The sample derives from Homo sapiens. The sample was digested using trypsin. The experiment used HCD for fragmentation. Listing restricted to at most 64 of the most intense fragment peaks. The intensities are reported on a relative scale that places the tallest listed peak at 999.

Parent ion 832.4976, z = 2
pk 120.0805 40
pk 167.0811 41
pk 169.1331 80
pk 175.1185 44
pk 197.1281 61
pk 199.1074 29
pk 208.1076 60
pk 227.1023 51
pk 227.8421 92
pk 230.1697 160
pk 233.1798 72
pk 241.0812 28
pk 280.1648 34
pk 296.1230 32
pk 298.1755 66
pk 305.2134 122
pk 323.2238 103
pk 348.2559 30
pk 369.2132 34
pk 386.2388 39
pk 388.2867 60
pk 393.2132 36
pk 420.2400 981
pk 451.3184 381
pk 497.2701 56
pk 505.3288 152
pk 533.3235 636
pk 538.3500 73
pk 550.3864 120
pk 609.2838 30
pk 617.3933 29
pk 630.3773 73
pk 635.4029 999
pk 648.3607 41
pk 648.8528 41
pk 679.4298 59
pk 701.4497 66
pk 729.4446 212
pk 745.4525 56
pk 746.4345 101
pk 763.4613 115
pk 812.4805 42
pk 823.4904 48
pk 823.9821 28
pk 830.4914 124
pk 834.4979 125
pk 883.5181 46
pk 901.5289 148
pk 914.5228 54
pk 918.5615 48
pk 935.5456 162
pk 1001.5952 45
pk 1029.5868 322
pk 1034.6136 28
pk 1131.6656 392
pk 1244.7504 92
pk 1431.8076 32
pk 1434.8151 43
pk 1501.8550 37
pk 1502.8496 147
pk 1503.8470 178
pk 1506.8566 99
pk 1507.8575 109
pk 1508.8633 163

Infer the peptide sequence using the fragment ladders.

Neutral precursor mass: 1662.981 Da, from m/z 832.4976 at charge 2+.

y ladder, starting at 19.018 for water plus a proton, read from the C-terminus:
y1 451.3184: +432.3006 = K(+304.21)
y2 538.3500: +87.0316 = S
y3 635.4029: +97.0529 = P
y4 763.4613: +128.0584 = Q
y5 834.4979: +71.0366 = A
y6 935.5456: +101.0477 = T
y7 1034.6136: +99.0680 = V
y8 1131.6656: +97.0520 = P
y9 1244.7504: +113.0848 = L/I
Going from the last y ion to the whole peptide (MH+): 419.24 = D with the terminal +304.21

We read the b series from the N-terminus, starting from a proton (1.007):
b1 420.2400: +419.2327 = D with the terminal +304.21
b2 533.3235: +113.0835 = L/I
b3 630.3773: +97.0538 = P
b4 729.4446: +99.0673 = V
b5 830.4914: +101.0468 = T
b6 901.5289: +71.0375 = A
b7 1029.5868: +128.0579 = Q
Beyond the last b ion, up to the whole peptide (MH+, less water): 616.39 = a stretch of undetermined residues

The matched peptide is [TMTpro]-DIPVTAQPSK[TMTpro], calculated mass 1662.980 Da. These steps cannot tell L from I.

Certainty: 99%
Peak annotations:
y_3: 635.40
b_1: 420.24
b_2: 533.32
y_8: 1131.67
y_1: 451.32
b_7: 1029.59
b_4: 729.44
y_6: 935.55
a_2: 505.33
b_6: 901.53
y_5: 834.50
b_5: 830.49
cleaved tag: 305.21
y_4: 763.46
y_4-NH3: 746.43
y_9: 1244.75
int PV-CO: 169.13
y_2: 538.35
b_3: 630.38
int PVT: 298.18
a_4: 701.45
int PV: 197.13
int PVTAQ: 497.27
y_4-H2O: 745.45
parent-H2O²⁺: 823.49
b_6-H2O: 883.52
a_7: 1001.60
b_5-H2O: 812.48
int PVT-H2O: 280.16
int PVTA: 369.21
y_3-H2O: 617.39
y_7: 1034.61
parent-NH3²⁺: 823.98